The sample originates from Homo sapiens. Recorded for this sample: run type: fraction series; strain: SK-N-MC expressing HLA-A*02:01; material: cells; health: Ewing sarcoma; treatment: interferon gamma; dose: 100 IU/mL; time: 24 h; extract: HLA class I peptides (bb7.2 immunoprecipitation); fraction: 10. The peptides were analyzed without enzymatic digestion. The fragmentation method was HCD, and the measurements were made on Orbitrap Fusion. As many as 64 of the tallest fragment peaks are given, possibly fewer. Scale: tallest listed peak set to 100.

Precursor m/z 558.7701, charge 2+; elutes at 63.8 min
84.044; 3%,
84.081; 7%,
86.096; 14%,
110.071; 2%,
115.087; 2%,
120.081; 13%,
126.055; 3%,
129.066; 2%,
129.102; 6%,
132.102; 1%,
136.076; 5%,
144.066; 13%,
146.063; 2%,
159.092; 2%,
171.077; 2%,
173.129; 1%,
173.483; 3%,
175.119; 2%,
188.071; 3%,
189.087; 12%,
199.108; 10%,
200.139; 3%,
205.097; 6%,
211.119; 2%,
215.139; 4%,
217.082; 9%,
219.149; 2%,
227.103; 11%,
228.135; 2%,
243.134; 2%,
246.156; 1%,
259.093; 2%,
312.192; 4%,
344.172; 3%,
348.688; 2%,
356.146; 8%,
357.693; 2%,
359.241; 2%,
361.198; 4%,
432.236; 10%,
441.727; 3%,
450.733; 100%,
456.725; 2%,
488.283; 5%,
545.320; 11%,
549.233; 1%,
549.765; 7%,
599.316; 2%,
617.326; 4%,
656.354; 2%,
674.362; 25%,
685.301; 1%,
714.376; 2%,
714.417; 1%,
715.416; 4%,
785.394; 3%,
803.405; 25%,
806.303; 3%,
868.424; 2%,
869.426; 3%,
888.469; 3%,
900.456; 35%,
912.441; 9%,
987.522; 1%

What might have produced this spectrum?
DTPEEIARW
Match confidence: 99%
Next best: none in contention

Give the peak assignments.
205.097: y1+, 361.198: y2+, 432.236: y3+, 545.320: y4+, 674.362: y5+, 803.405: y6+, 900.456: y7+, 450.733: y7++, 217.082: b2+, 685.301: b6+, 912.441: b8+, 456.725: b8++, 344.172: y2-NH3+, 656.354: y5-H2O+, 785.394: y6-H2O+, 441.727: y7-H2O++, 189.087: a2+, 549.765: precursor-H2O++, 199.108: internal-TP, 215.139: internal-EI-CO, 227.103: internal-PE, 243.134: internal-EI, 259.093: internal-EE, 356.146: internal-PEE, 84.044: imm(E-H2O), 86.096: imm(L/I), 159.092: imm(W)

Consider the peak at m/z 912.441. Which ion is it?
m/z 912.441 represents b8+, namely the first 8 residues (DTPEEIAR), charge 1+.

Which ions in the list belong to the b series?
b2, b6 and b8.

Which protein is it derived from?
FMR1-interacting protein NUFIP1 (NUFIP1, Q9UHK0), residues 231 to 239.

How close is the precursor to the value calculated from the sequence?
theoretical_mz=558.7696; error=+0.8 ppm.